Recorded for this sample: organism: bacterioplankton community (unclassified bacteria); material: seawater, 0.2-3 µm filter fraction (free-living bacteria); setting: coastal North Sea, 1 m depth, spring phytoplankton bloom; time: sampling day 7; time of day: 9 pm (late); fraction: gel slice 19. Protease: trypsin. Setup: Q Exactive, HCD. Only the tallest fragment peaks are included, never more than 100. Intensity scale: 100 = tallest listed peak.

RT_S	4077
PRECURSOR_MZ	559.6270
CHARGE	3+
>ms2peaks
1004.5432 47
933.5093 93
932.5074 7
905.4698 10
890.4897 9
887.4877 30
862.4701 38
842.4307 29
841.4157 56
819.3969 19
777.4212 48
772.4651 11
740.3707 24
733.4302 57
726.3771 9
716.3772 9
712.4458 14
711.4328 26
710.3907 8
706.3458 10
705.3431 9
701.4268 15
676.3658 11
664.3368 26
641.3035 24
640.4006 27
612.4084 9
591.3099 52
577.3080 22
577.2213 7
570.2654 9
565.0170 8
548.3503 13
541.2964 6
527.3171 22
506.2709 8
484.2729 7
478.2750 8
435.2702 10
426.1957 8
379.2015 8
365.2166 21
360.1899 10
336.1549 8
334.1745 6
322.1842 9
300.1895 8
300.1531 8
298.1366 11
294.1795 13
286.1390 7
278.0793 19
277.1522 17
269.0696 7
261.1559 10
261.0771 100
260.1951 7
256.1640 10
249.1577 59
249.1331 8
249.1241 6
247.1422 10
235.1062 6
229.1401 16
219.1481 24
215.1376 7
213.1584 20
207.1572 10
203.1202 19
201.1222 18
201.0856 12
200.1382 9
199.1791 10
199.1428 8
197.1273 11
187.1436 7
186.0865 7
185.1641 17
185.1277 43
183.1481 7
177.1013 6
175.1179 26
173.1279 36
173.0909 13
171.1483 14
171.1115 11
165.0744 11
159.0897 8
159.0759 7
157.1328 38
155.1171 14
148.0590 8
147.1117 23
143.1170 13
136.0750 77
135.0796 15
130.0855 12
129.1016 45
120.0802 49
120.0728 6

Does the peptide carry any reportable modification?
Modified: yes (oxidation on M8).

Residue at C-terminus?
Lysine (K)

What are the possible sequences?
KVLADLAM(ox)NNPEAFK
How sure: almost certain
Runners-up: none close

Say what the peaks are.
147.1117 y1 +K, 294.1795 y2 +F, 365.2166 y3 +A, 591.3099 y5 +PE, 705.3431 y6 +N, 819.3969 y7 +N, 527.3171 b5, 640.4006 b6 +L, 711.4328 b7 +A, 129.1016 y1-H2O, 130.0855 y1-NH3, 277.1522 y2-NH3, 612.4084 a6, 120.0802 Imm-F

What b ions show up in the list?
b5, b6 and b7.

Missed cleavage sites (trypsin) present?
1 found, after K1.

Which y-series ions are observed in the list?
y1, y2, y3, y5, y6 and y7.